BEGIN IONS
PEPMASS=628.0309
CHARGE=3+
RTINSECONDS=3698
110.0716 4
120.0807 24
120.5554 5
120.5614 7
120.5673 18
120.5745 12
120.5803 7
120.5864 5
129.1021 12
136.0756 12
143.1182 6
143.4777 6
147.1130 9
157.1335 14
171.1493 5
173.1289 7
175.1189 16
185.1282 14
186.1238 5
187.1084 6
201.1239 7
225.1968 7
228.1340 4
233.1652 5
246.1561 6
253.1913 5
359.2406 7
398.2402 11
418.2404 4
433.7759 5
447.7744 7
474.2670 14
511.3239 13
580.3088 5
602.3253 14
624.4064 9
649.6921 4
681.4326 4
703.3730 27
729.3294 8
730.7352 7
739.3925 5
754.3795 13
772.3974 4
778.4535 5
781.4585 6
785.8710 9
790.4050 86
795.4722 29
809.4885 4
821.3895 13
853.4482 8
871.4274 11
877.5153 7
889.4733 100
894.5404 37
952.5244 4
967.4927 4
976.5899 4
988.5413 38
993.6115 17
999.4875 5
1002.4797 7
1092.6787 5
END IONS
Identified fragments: y1 +R 175.1189 | y2 +A 246.1561 | y3 +I 359.2406 | y4 +D 474.2670 | y5 +Q 602.3253 | y6 +T 703.3730 | y7 +S 790.4050 | y8 +V 889.4733 | y9 +V 988.5413 | b2 +IA 185.1282 | b6 511.3239 | b7 +L 624.4064 | b8 +G 681.4326 | b9 +N 795.4722 | b10 +V 894.5404 | b11 +V 993.6115 | b12 +V 1092.6787 | y7-H2O 772.3974 | b10-NH3 877.5153 | b11-NH3 976.5899 | a2 157.1335 | VS internal 187.1084 | LGG internal 228.1340
Sequences that fit:
#1 IALGGVLGNVVVSTQDIAR [secure]
Molecular formula: C82H144N24O26
Theoretical neutral mass: 1881.0684 Da
Error: +1.3 ppm
Intensity explained: 60%
Cleavages seen: 14 of 18
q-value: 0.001
From protein: Mitotic chromosome and X-chromosome-associated protein mix-1 (mix-1, Q09591)
Residues the ladder does not order: I1-A2, L3-V6

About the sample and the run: Species of origin: Caenorhabditis elegans. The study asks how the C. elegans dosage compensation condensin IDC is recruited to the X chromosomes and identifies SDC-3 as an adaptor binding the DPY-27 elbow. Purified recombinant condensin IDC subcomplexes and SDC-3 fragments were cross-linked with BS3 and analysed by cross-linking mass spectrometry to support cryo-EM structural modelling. Sample details: treatment: BS3 cross-linking; dose: 0.5 mM BS3; extract: in-gel trypsin digest of cross-linked bands. Proteins were cut into peptides with trypsin. The instrument used was Orbitrap Ascend.